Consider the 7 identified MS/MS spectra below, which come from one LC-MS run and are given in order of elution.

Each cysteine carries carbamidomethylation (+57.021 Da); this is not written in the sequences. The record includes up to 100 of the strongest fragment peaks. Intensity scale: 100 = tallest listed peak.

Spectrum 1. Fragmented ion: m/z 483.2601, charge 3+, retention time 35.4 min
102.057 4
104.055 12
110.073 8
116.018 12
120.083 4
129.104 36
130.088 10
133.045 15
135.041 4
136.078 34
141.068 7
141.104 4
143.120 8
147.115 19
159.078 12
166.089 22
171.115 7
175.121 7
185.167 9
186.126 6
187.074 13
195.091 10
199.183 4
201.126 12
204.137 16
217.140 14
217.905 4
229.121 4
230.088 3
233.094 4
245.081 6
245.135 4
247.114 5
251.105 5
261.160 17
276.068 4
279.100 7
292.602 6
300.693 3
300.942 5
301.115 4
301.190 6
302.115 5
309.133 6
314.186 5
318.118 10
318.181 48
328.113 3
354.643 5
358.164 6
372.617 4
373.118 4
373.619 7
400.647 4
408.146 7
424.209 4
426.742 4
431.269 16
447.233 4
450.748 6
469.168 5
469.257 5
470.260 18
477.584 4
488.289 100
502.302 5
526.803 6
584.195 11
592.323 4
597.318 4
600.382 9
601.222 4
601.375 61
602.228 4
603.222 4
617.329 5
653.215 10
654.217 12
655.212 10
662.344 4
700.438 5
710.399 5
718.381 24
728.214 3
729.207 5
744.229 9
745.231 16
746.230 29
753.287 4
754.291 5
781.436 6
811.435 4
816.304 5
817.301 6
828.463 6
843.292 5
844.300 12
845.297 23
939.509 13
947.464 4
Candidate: YDELVNNPDIKK
Probability correct: 90%
Mass error: +15.9 ppm
Peak labels: [(129.104, "y1-H2O+"), (136.078, "immonium Y"), (147.115, "y1+"), (130.088, "y1-NH3+"), (600.382, "y5+"), (279.100, "b2+"), (408.146, "b3+"), (828.463, "y7+"), (251.105, "a2+"), (102.057, "immonium E"), (477.584, "precursor-NH3+++"), (811.435, "y7-NH3+"), (300.693, "y5++")]

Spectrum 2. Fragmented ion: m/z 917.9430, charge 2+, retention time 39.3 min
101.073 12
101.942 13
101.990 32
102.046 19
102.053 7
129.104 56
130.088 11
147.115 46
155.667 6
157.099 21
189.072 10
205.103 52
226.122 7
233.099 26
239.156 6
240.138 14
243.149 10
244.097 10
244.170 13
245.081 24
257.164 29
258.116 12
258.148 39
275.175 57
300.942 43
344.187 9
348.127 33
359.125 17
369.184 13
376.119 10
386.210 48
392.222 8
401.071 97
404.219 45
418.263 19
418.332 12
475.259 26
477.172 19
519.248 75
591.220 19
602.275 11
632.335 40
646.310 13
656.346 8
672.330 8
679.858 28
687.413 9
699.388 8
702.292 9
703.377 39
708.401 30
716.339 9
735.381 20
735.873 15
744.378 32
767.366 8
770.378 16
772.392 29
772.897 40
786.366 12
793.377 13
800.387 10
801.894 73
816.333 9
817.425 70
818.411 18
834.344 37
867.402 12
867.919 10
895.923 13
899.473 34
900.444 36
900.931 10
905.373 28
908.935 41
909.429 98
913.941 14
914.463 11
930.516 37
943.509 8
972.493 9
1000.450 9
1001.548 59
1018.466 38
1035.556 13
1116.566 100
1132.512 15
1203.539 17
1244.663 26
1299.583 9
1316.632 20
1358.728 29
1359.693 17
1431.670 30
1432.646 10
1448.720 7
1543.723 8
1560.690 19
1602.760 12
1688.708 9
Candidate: TMDENKDALNALDEQK
Probability correct: 99%
Mass error: +16.3 ppm
Peak labels: [(1116.566, "y10+"), (909.429, "precursor-NH3++"), (519.248, "y4+"), (801.894, "y14++"), (817.425, "y7+"), (1001.548, "y9+"), (275.175, "y2+"), (129.104, "y1-H2O+"), (205.103, "a2+"), (386.210, "y3-H2O+"), (147.115, "y1+"), (404.219, "y3+"), (908.935, "precursor-H2O++"), (632.335, "y5+"), (258.148, "y2-NH3+"), (703.377, "y6+"), (1018.466, "b9+"), (834.344, "b7+"), (348.127, "b3+"), (744.378, "y13++"), (1431.670, "b13+"), (257.164, "y2-H2O+"), (1358.728, "y12+"), (679.858, "y12++"), (905.373, "b8+"), (233.099, "b2+"), (1244.663, "y11+"), (245.081, "int DE"), (735.381, "y13-H2O++"), (1316.632, "b12+"), (477.172, "b4+"), (591.220, "b5+"), (1560.690, "b14+"), (359.125, "int DEN"), (1203.539, "b11+"), (735.873, "y13-NH3++"), (1132.512, "b10+"), (793.377, "y14-NH3++"), (101.073, "immonium Q"), (1602.760, "y14+"), (602.275, "b11++"), (130.088, "y1-NH3+"), (376.119, "int MDE"), (244.097, "int EN"), (243.149, "int NK"), (800.387, "y7-NH3+"), (702.292, "b6-NH3+"), (1000.450, "b9-H2O+"), (816.333, "b7-H2O+"), (716.339, "b13++")]

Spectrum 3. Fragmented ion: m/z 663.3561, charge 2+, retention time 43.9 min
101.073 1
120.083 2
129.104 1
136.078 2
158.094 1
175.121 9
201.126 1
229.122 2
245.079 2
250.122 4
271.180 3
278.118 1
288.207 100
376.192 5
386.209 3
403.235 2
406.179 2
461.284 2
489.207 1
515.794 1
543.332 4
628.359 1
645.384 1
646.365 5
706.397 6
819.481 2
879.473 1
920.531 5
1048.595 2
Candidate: NYQTIYPIASR
Probability correct: 99%
Mass error: +15.1 ppm
Peak labels: [(175.121, "y1+"), (706.397, "y6+"), (920.531, "y8+"), (543.332, "y5+"), (250.122, "a2+"), (819.481, "y7+"), (1048.595, "y9+"), (136.078, "immonium Y"), (406.179, "b3+"), (101.073, "immonium Q"), (278.118, "b2+"), (158.094, "y1-NH3+"), (515.794, "y9-H2O++")]

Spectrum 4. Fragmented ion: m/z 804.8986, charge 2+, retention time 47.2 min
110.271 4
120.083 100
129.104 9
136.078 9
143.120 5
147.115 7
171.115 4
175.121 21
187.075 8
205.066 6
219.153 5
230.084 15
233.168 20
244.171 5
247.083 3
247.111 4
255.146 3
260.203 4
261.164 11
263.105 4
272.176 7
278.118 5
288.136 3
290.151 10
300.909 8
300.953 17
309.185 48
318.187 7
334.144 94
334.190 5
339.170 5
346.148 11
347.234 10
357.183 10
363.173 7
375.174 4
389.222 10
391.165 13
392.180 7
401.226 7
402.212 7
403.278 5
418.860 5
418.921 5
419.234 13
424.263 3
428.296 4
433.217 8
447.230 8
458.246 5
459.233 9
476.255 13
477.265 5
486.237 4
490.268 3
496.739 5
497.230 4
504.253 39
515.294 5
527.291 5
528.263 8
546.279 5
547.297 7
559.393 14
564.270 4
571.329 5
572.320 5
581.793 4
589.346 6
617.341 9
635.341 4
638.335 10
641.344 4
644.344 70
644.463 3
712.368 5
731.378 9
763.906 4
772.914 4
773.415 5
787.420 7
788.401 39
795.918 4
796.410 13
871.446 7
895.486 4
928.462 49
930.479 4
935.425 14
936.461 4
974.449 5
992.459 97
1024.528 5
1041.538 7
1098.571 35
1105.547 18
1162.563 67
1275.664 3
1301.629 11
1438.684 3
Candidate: ADFIGIGM[+15.9949]GSPGTVDR
Probability correct: 99%
Mass error: +13.2 ppm
Peak labels: [(120.083, "immonium F"), (992.459, "y10+"), (334.144, "b3+"), (644.344, "y6+"), (1162.563, "y12+"), (928.462, "y10-CH4SO+"), (504.253, "b5+"), (788.401, "y8+"), (1098.571, "y12-CH4SO+"), (175.121, "y1+"), (233.168, "int FI-CO"), (1105.547, "y11+"), (419.234, "a4+"), (476.255, "a5+"), (1301.629, "b14-H2O+"), (261.164, "int FI"), (290.151, "y2+"), (638.335, "y13++"), (389.222, "y3+"), (731.378, "y7+"), (617.341, "b6+"), (447.230, "b4+"), (433.217, "int DFIG"), (187.075, "b2+"), (318.187, "int FIG"), (547.297, "y5+"), (589.346, "a6+"), (205.066, "int GM[+15.9949]"), (143.120, "int IG-CO"), (496.739, "y10++"), (974.449, "y10-H2O+"), (375.174, "int GIGM[+15.9949]"), (171.115, "int IG"), (581.793, "y12++"), (263.105, "int DF"), (486.237, "b5-H2O+"), (1275.664, "y13+"), (490.268, "y4+")]

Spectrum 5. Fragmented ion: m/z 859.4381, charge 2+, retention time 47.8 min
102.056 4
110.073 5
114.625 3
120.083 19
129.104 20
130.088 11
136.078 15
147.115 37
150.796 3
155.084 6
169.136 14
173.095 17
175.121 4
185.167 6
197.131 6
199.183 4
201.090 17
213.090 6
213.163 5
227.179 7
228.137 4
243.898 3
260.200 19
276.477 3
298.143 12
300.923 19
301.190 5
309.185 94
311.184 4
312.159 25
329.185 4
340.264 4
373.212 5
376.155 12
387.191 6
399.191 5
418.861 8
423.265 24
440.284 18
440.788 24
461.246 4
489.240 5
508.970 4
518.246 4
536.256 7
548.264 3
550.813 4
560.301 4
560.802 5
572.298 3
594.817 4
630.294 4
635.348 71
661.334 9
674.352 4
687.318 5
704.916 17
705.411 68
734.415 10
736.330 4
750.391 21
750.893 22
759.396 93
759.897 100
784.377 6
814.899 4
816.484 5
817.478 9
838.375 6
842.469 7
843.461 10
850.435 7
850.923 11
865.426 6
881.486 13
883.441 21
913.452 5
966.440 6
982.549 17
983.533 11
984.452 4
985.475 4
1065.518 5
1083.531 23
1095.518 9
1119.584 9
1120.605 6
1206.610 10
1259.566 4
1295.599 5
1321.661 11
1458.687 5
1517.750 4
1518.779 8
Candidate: AEPVDSHTFVPDYLK
Probability correct: 99%
Mass error: +15.0 ppm
Peak labels: [(759.897, "y13++ isotope"), (759.396, "y13++"), (635.348, "y5+"), (147.115, "y1+"), (312.159, "int PVD"), (423.265, "y3+"), (1083.531, "b10+"), (750.893, "y13-H2O++ isotope"), (750.391, "y13-H2O++"), (129.104, "y1-H2O+"), (120.083, "immonium F"), (260.200, "y2+"), (173.095, "a2+"), (201.090, "b2+"), (982.549, "y8+"), (136.078, "immonium Y"), (169.136, "int PV-CO"), (881.486, "y7+"), (298.143, "b3+"), (376.155, "int PDY"), (1321.661, "y11+"), (130.088, "y1-NH3+"), (850.923, "precursor-NH3++"), (1206.610, "y10+"), (734.415, "y6+"), (661.334, "y11++"), (1119.584, "y9+"), (536.256, "int PVDSH"), (850.435, "precursor-H2O++"), (213.090, "int PD"), (966.440, "b9-H2O+"), (197.131, "int PV"), (1458.687, "b13+"), (1295.599, "b12+"), (1065.518, "b10-H2O+"), (110.073, "immonium H"), (399.191, "int PVDS"), (560.802, "y9++ isotope"), (489.240, "int PDYL"), (102.056, "immonium E"), (594.817, "y10-H2O++"), (984.452, "b9+"), (814.899, "y14-H2O++"), (560.301, "y9++"), (736.330, "b7+")]

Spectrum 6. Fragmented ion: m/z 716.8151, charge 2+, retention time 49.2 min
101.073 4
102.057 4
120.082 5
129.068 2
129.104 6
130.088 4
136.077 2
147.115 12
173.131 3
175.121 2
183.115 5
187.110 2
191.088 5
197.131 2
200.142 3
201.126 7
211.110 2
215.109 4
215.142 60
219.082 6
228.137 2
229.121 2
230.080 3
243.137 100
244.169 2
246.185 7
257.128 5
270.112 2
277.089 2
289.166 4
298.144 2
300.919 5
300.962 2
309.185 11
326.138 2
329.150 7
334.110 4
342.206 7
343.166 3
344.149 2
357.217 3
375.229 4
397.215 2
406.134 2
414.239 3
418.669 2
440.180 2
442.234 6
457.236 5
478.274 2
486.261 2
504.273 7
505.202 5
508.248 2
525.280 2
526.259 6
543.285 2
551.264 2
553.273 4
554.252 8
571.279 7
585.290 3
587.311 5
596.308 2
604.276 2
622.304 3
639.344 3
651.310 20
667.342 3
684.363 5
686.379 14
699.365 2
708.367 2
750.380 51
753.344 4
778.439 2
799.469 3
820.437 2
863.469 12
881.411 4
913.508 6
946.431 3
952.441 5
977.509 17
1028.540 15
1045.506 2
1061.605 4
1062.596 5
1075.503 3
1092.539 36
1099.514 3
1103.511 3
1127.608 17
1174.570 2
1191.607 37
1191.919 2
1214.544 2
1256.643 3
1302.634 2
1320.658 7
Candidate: M[+15.9949]ADFAQMAFDNR
Probability correct: 90%
Mass error: +17.1 ppm
Peak labels: [(219.082, "b2+"), (120.082, "immonium F"), (191.088, "a2+"), (952.441, "y8+"), (289.166, "y2+"), (101.073, "immonium Q"), (334.110, "b3+"), (753.344, "y6+"), (881.411, "y7+"), (1099.514, "y9+"), (622.304, "y5+"), (551.264, "y4+"), (1214.544, "y10+"), (270.112, "b3-CH4SO+"), (175.121, "y1+")]
Another precursor seems to contribute: IEVDNIVM[+15.9949]EEVK, 2+, precursor 717.37. Ions: y1+ 147.115, b2+ 243.137, y2+ 246.185, b3+ 342.206, y3+ 375.229, b4+ 457.236, y4+ 504.273, b5+ 571.279, y5+ 651.310, b6+ 684.363, y6+ 750.380, y7+ 863.469, y8+ 977.509, y9+ 1092.539, y10+ 1191.607, y11+ 1320.658

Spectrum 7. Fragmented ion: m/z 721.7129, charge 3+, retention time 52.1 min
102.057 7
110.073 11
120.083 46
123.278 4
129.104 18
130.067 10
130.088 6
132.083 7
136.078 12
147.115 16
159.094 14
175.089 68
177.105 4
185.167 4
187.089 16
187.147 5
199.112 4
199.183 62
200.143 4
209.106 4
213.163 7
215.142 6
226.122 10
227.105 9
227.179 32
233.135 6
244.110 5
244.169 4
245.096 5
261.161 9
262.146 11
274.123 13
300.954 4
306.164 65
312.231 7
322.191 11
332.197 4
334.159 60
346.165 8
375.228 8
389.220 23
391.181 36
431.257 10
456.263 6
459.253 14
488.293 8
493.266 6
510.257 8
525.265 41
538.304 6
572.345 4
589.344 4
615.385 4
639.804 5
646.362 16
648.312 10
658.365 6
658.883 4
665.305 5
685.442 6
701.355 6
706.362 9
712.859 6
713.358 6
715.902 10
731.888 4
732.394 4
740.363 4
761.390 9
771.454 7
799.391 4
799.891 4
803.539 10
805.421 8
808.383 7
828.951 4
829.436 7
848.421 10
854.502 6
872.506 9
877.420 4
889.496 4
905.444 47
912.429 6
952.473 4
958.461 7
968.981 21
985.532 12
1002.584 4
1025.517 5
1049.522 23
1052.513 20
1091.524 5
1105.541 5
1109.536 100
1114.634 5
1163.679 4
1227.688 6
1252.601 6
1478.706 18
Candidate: LLLAHHPEFFEQYYLDK
Probability correct: 99%
Mass error: +15.3 ppm
Peak labels: [(199.183, "a2+"), (120.083, "immonium F"), (227.179, "b2+"), (968.981, "y15++"), (129.104, "y1-H2O+"), (1478.706, "y11+"), (147.115, "y1+"), (459.253, "int LAHH"), (136.078, "immonium Y"), (262.146, "y2+"), (110.073, "immonium H"), (322.191, "int LAH"), (346.165, "int AHH"), (375.228, "y3+"), (102.057, "immonium E"), (808.383, "y12++"), (958.461, "y7+"), (912.429, "y14++"), (701.355, "y5+"), (130.088, "y1-NH3+"), (1252.601, "y9+"), (456.263, "b8++"), (1105.541, "y8+"), (1025.517, "y16++"), (799.891, "y12-H2O++ isotope"), (799.391, "y12-H2O++"), (732.394, "b12++ isotope"), (731.888, "b12++")]
Another precursor seems to contribute: FWGFGSDGTVGANK, 2+, precursor 721.85. Ions: y2+ 261.161, y3+ 332.197, b2+ 334.159, y4+ 389.220, b3+ 391.181, y7+ 646.362, y8+ 761.390, y9+ 848.421, y10+ 905.444, y11+ 1052.513, y12+ 1109.536

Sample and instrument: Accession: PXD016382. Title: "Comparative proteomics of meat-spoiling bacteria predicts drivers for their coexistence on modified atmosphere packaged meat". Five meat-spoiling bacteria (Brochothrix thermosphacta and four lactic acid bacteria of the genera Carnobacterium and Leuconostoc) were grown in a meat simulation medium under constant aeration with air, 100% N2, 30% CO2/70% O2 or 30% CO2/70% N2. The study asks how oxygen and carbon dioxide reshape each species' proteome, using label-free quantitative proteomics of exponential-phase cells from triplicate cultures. Sample details: material: bacterial cells; medium: meat simulation medium; time: exponential growth phase. The proteins had been digested by trypsin. The mass spectrometer used was Q Exactive HF-X, with HCD as the fragmentation method.